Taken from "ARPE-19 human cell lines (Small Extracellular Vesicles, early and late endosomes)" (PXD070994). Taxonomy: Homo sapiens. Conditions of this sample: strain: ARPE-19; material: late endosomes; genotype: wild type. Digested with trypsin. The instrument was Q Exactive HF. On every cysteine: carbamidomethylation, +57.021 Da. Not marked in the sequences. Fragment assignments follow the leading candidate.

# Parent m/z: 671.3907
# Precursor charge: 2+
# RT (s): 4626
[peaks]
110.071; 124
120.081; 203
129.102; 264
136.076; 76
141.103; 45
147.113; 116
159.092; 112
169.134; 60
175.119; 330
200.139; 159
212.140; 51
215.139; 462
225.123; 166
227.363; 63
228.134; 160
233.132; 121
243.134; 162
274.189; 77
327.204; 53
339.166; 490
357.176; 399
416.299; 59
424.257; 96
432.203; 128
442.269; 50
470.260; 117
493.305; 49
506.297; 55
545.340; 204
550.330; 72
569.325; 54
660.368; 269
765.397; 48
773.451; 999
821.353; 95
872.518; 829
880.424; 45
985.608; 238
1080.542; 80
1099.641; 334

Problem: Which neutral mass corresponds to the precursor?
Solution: Multiplying (m/z − 1.00728) by 2 gives a neutral mass of 1340.767 Da.

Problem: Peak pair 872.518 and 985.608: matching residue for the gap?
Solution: The gap comes to 113.090. The residue that fits is leucine or isoleucine (L/I), residue mass 113.084.

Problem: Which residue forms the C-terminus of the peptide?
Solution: Arginine, symbol R.

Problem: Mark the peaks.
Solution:
| m/z | ion |
|---|---|
| 773.451 | y6 |
| 872.518 | y7 |
| 339.166 | b3-H2O |
| 215.139 | a2 |
| 357.176 | b3 |
| 1099.641 | y9 |
| 175.119 | y1 |
| 660.368 | y5 |
| 985.608 | y8 |
| 545.340 | y4 |
| 225.123 | b2-H2O |
| 243.134 | b2 |
| 228.134 | internal-LN |
| 200.139 | internal-LN-CO |
| 470.260 | b4 |
| 550.330 | y9²⁺ |
| 416.299 | y3 |
| 569.325 | b5 |
| 327.204 | internal-NLV |
| 442.269 | a4 |
| 493.305 | y8²⁺ |

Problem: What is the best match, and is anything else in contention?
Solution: ELNLVLDEIKR
Estimated probability: 0.99
Alternative assignments: none close

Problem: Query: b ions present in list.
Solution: b2, b3, b4 and b5.

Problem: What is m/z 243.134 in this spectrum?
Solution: Ion: b2. m/z: 243.134. Corresponds to the first 2 residues (EL), charge 1+.

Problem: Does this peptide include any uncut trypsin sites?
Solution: After K10; 1 in total.